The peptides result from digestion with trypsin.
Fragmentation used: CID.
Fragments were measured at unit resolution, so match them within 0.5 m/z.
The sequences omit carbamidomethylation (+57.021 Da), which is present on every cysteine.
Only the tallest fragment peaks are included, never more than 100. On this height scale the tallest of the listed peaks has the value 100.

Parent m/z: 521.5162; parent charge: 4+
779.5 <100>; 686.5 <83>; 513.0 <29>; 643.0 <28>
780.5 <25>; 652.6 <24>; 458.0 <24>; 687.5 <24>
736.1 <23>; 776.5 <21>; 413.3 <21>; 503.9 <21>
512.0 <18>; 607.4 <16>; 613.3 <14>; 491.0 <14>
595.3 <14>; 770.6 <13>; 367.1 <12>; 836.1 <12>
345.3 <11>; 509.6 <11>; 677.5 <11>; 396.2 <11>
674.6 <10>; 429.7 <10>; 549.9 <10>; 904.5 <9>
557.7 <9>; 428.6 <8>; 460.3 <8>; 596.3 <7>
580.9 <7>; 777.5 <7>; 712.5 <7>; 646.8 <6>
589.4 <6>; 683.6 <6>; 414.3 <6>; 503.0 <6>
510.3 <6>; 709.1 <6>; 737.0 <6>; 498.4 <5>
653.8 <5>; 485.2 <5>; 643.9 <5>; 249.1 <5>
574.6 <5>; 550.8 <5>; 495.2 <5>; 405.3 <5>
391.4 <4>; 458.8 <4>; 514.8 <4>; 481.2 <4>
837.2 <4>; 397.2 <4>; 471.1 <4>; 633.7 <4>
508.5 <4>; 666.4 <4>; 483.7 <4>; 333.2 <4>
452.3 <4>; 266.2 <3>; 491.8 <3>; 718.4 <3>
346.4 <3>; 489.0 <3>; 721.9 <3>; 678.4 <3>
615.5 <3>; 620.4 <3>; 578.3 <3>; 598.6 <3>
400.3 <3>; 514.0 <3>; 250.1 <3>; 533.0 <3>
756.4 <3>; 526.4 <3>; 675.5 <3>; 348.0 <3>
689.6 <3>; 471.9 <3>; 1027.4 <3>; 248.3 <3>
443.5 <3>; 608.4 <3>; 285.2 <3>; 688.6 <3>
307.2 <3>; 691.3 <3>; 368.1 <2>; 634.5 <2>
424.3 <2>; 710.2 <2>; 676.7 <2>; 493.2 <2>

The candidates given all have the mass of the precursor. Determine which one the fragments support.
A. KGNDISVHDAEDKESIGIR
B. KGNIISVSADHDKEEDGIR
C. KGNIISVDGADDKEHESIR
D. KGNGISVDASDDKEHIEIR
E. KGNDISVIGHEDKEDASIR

The answer is B, KGNIISVSADHDKEEDGIR.

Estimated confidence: 0.99
Matched peaks: 345.3 [y3], 460.3 [y4], 589.4 [y5], 718.4 [y6], 549.9 [y9++], 367.1 [y9+++], 607.4 [y10++], 643.0 [y11++], 686.5 [y12++], 458.0 [y12+++], 736.1 [y13++], 491.0 [y13+++], 779.5 [y14++], 836.1 [y15++], 557.7 [y15+++], 652.6 [y18+++], 413.3 [b4], 526.4 [b5], 613.3 [b6], 712.5 [b7], 677.5 [y12-H2O++], 770.6 [y14-H2O++], 396.2 [b4-NH3], 674.6 [b13-H2O++], 595.3 [b6-H2O or y16+++], 397.2 [b4-NH3 13C], 414.3 [b4 13C]